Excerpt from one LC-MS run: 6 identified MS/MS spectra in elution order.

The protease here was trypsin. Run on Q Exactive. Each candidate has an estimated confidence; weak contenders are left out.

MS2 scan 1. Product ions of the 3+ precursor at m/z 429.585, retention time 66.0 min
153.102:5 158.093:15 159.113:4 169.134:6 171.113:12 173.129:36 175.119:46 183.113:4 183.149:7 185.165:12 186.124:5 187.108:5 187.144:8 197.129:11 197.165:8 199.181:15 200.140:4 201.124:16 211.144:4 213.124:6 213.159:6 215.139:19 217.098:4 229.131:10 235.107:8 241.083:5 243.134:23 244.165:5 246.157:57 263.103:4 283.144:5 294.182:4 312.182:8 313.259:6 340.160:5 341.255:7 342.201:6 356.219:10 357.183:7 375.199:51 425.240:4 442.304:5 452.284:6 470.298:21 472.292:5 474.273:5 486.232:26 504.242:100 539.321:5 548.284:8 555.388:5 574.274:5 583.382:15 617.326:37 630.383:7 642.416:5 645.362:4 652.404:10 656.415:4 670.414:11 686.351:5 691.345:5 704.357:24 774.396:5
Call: KVLELSLEEAR
Estimated probability: 99%
Mods: none; Monoisotopic mass: 1285.7242 Da; Observed mass: 1285.733 Da; Residues whose order the peaks leave open: K1-L3
Explained peaks: 504.242 y4+ | 246.157 y2+ | 375.199 y3+ | 175.119 y1+ | 617.326 y5+ | 173.129 LS-CO internal | 486.232 y4-H2O+ | 704.357 y6+ | 243.134 LE internal | 470.298 b4+ | 215.139 LE-CO internal | 201.124 LS internal | 158.093 y1-NH3+ | 583.382 b5+ | 185.165 VL-CO internal | 670.414 b6+ | 652.404 b6-H2O+ | 356.219 LEL internal | 229.131 y2-NH3+ | 341.255 b3+ | 342.201 VLE internal | 452.284 b4-H2O+ | 313.259 a3+ | 213.159 VL internal | 686.351 y6-H2O+ | 642.416 a6+ | 555.388 a5+ | 442.304 a4+ | 183.113 LS-H2O internal | 211.144 b2-NH3+

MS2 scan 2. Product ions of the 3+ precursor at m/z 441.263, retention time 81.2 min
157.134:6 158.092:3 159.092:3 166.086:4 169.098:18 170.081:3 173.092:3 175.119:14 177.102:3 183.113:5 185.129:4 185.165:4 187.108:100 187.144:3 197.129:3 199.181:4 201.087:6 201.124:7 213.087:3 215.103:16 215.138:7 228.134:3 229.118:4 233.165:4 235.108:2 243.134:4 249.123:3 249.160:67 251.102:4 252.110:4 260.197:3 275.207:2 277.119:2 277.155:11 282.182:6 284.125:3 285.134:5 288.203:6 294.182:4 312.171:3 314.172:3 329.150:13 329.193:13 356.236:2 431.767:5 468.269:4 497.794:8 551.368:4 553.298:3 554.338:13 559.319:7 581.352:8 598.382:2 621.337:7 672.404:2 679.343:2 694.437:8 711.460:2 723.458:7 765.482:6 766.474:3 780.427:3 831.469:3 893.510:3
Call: DVLDPALLRPGR
Estimated probability: 99%
Mods: none; Monoisotopic mass: 1320.7514 Da; Observed mass: 1320.767 Da; Residues whose order the peaks leave open: D1-V2, D4-A6, L8-R9, P10-G11
Explained peaks: 187.108 a2+ | 169.098 PA internal | 215.103 b2+ | 175.119 y1+ | 554.338 y10++ | 329.193 y3+ | 694.437 y6-NH3+ | 497.794 y9++ | 581.352 y5-NH3+ | 201.124 LD-CO internal | 157.134 AL-CO internal | 282.182 PAL internal | 431.767 y8-NH3++ | 551.368 PALLR internal | 229.118 LD internal | 185.129 AL internal | 468.269 y4-NH3+ | 284.125 DPA internal | 158.092 y1-NH3+ | 213.087 DP internal | 598.382 y5+ | 711.460 y6+ | 356.236 y6++

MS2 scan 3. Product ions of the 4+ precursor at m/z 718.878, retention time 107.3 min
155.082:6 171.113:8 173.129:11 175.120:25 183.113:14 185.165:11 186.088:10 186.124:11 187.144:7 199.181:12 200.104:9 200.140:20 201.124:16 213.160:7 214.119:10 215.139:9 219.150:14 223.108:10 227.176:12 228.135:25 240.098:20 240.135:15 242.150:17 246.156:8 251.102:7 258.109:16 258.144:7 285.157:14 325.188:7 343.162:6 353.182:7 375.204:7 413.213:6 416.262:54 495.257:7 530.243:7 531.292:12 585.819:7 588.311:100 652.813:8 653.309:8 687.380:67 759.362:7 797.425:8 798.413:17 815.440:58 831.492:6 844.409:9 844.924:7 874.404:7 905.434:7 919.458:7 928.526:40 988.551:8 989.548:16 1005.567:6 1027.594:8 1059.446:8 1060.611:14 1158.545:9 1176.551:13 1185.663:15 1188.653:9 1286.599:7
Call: EQIDKYDQGVQVANVGTVLQVGDGIAR
Estimated probability: 99%
Mods: none; Monoisotopic mass: 2871.4726 Da; Observed mass: 2871.483 Da; Residues whose order the peaks leave open: E1-Q2, I3-V10, V12-V15, G16-T17, G24-I25
Explained peaks: 588.311 y6+ | 687.380 y7+ | 815.440 y8+ | 416.262 y4+ | 928.526 y9+ | 228.135 VQ internal | 175.120 y1+ | 200.140 VQ-CO internal | 240.098 b2-H2O+ | 242.150 QI internal | 798.413 y8-NH3+ | 258.109 b2+ | 201.124 TV internal | 240.135 VGT-H2O internal | 1185.663 y12+ | 285.157 QGV internal | 183.113 TV-H2O internal | 1176.551 b10+ | 531.292 y5+ | 173.129 TV-CO internal | 186.124 NV-CO internal | 185.165 VL-CO internal | 186.088 QG internal | 214.119 NV internal | 1158.545 b10-H2O+ | 246.156 y2+ | 653.309 b11++ iso1 | 1027.594 y10+ | 797.425 y8-H2O+ | 652.813 b11++ | 171.113 VA internal | 759.362 b6-H2O+ | 353.182 b3-H2O+ | 874.404 b7-H2O+ | 213.160 VL internal | 1286.599 b11-H2O+ | 530.243 b9-H2O++ | 258.144 VGT internal | 413.213 QGVQ internal | 343.162 GDGI internal

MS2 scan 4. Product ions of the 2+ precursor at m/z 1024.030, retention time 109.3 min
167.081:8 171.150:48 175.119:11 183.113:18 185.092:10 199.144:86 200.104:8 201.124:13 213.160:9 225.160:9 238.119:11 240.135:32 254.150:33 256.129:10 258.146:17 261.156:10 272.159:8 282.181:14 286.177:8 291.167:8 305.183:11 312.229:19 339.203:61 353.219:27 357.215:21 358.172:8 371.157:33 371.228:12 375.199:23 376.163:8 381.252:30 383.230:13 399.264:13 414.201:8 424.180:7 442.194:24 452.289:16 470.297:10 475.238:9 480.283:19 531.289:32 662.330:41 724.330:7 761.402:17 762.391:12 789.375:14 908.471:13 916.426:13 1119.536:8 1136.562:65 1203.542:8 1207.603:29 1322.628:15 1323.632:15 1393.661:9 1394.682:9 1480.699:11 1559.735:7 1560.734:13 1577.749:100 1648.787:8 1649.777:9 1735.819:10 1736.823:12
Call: VVISAPSADAPMFVMGVNNK
Estimated probability: 99%
Mods: none; Monoisotopic mass: 2046.0278 Da; Observed mass: 2046.045 Da; Residues whose order the peaks leave open: P11-M12, G16-V17, N19-K20
Explained peaks: 1577.749 y15+ | 199.144 b2+ | 1136.562 y10+ | 171.150 a2+ | 662.330 y6+ | 371.157 PSAD internal | 254.150 ISA-H2O internal | 531.289 y5+ | 381.252 b4-H2O+ | 1207.603 y11+ | 442.194 PSADA internal | 375.199 y3+ | 312.229 b3+ | 183.113 IS-H2O internal | 761.402 y7+ | 452.289 b5-H2O+ | 1323.632 y12+ iso1 | 1322.628 y12+ | 789.375 y15++ | 201.124 IS internal | 399.264 b4+ | 1560.734 y15-NH3+ | 908.471 y8+ | 371.228 VISA internal | 1736.823 y17+ iso1 | 238.119 SAP-H2O internal | 1480.699 y14+ | 261.156 y2+ | 185.092 PS internal | 1735.819 y17+ | 470.297 b5+ | 256.129 SAP internal | 1393.661 y13+ | 213.160 VI internal | 1649.777 y16+ iso1 | 475.238 PMFV internal | 358.172 y3-NH3+ | 1119.536 y10-NH3+ | 272.159 ISA internal | 1648.787 y16+ | 167.081 PS-H2O internal | 1559.735 y15-H2O+

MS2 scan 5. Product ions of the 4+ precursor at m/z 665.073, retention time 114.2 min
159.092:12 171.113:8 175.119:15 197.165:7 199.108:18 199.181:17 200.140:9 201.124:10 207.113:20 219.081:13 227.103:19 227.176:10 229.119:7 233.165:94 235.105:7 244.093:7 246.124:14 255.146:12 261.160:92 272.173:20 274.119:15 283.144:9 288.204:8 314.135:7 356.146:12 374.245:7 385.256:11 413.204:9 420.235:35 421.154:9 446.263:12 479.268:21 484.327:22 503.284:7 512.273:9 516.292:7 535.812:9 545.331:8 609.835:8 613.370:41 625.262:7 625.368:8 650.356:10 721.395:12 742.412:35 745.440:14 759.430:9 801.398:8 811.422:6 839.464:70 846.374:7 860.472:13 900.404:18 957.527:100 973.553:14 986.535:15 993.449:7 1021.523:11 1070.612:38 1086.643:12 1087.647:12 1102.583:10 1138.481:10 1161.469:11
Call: SWM[+15.9949]AAQDQPHENFIFPEEVLPR
Estimated probability: 90%
Mods: oxidation on M3; Monoisotopic mass: 2656.2380 Da; Observed mass: 2656.263 Da; Residues whose order the peaks leave open: S1-W2, A4-I14
Explained peaks: 839.464 y7+ | 613.370 y5+ | 420.235 y7++ | 742.412 y6+ | 484.327 y4+ | 272.173 y2+ | 175.119 y1+ | 986.535 y8+ | 274.119 b2+ | 246.124 a2+ | 255.146 y2-NH3+ | 159.092 immonium W | 356.146 PEE internal | 385.256 y3+ | 421.154 b3+

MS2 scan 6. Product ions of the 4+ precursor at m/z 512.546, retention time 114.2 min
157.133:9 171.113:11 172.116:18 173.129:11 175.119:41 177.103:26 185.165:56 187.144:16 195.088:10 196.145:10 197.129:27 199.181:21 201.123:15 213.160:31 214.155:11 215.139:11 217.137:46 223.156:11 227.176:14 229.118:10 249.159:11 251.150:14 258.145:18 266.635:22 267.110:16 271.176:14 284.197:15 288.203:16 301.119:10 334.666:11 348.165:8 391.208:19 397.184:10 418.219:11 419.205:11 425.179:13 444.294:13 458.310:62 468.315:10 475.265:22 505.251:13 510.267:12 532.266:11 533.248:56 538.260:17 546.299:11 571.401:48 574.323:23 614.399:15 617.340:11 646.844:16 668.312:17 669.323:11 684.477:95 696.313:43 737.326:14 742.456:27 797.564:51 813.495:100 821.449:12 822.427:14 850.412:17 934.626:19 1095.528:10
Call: QLGHNYIGTEHLLLGLIR
Estimated probability: 90%
Mods: none; Monoisotopic mass: 2046.1374 Da; Observed mass: 2046.155 Da; Residues whose order the peaks leave open: Q1-E10, G15-L16
Explained peaks: 684.477 y6+ | 458.310 y4+ | 533.248 b5-NH3+ | 797.564 y7+ | 571.401 y5+ | 696.313 b6-NH3+ | 175.119 y1+ | 266.635 b5-H2O++ | 934.626 y8+ | 288.203 y2+ | 284.197 LLG internal | 271.176 a3+ | 425.179 GTEH internal | 418.219 b4-H2O+ | 214.155 a2+ | 532.266 b5-H2O+ | 419.205 b4-NH3+ | 1095.528 b10-H2O+ | 348.165 b6-H2O++